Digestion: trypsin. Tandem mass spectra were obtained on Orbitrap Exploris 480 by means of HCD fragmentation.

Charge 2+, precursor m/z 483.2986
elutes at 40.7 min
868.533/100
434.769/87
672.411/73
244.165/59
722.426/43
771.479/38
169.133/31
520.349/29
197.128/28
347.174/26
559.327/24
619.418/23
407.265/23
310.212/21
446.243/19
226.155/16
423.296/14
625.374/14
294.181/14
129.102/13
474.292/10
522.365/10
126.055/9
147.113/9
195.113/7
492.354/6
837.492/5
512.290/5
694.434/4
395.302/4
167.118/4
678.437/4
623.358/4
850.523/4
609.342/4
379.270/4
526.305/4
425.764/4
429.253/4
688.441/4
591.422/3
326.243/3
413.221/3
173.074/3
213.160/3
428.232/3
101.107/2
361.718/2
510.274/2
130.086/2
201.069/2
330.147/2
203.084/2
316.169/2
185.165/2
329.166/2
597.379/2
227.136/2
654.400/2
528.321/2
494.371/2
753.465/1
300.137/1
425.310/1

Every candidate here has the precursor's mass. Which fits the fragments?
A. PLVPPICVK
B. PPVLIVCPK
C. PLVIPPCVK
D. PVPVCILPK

B, peptide PPVLIVCPK. Counting the matched b and y ions gives 6 for A, 15 for B, 7 for C and 9 for D.

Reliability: high
Peak labels: immonium K 101.107; y1-H2O 129.102; y1-NH3 130.086; y1 147.113; a2 167.118; int. PV-CO 169.133; int. CP-CO 173.074; int. VL-CO 185.165; b2 195.113; int. PV 197.128; int. CP 201.069; int. VC 203.084; int. VL 213.160; y2-H2O 226.155; y2-NH3 227.136; y2 244.165; b3 294.181; int. VCP 300.137; int. PVL 310.212; int. IVC 316.169; int. VLI 326.243; y3-H2O 329.166; y3-NH3 330.147; y3 347.174; a4 379.270; b4 407.265; int. IVCP 413.221; int. PVLI 423.296; int. VLIV 425.310; y4-H2O 428.232; int. LIVC 429.253; y8 2+ 434.769; y4 446.243; p-H2O 2+ 474.292; a5 492.354; b5 520.349; int. PVLIV 522.365; y5 559.327; a6 591.422; b6 619.418; int. PVLIVC 625.374; y6 672.411; a7 694.434; b7 722.426; y7 771.479; y8 868.533